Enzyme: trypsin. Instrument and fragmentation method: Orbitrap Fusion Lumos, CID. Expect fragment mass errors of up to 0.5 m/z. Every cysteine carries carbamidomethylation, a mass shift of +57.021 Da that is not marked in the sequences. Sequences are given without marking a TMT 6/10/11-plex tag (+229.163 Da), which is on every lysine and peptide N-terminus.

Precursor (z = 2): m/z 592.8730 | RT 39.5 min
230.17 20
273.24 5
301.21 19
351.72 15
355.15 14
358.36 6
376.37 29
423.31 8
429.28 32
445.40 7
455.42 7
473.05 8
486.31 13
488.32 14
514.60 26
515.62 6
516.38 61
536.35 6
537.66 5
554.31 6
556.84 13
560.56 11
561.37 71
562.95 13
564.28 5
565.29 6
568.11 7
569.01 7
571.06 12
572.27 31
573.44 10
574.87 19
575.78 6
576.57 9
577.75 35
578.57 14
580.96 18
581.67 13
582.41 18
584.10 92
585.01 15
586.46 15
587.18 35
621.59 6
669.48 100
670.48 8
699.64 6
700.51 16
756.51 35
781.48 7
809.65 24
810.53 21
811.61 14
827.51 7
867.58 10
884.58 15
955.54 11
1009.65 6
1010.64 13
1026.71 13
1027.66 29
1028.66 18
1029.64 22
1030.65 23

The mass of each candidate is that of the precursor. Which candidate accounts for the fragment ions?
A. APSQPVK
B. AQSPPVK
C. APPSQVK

Option B.

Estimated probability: 95%
Interpreted peaks: a1 at 273.24, b1 at 301.21, y1-H2O at 358.36, y1 at 376.37, b2 at 429.28, a3 at 488.32, b3 at 516.38, y3 at 572.27, y3 M+1 at 573.44, precursor-H2O++ at 584.10, y4 at 669.48, y4 M+1 at 670.48, y5 at 756.51, a6 at 781.48, b6 at 809.65, y6-NH3 at 867.58, y6 at 884.58